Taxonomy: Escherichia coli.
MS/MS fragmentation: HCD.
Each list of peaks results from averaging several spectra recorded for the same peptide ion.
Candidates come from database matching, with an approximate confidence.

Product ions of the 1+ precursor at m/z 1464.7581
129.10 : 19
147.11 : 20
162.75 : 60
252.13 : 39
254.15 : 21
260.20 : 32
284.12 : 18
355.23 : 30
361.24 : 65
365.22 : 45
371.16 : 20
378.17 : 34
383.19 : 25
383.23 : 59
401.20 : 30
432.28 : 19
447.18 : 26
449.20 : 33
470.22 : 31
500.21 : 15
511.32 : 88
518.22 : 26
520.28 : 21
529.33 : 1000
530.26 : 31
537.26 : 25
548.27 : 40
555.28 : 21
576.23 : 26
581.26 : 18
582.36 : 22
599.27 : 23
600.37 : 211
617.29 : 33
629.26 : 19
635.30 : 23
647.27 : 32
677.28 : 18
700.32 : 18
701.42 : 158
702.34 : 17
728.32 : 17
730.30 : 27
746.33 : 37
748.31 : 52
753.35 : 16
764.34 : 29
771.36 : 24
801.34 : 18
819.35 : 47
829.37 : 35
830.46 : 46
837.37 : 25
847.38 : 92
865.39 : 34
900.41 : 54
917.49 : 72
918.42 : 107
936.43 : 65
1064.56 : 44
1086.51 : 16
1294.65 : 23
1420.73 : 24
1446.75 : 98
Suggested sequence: VATEFSETAPATLK - 99%
Modified residues: none; Explained intensity: 69%; Bond coverage: 11 of 13; From protein: Phosphoglycerate kinase (pgk, P0A799); Taxon: Escherichia coli; Order not fixed by the main ion series: V1-A2, T3-E4
Assigned peaks: 129.10 y1-H2O; 147.11 y1; 260.20 y2; 361.24 y3; 378.17 int(TEF); 383.23 int(PATL); 401.20 b4; 432.28 y4; 449.20 int(ATEF); 520.28 a5; 529.33 y5; 548.27 b5; 600.37 y6; 635.30 b6; 701.42 y7; 746.33 b7-H2O; 764.34 b7; 830.46 y8; 847.38 b8-H2O; 865.39 b8; 917.49 y9; 918.42 b9-H2O; 936.43 b9; 1064.56 y10; 1086.51 b11-H2O; 1294.65 y12; 1446.75 parent-H2O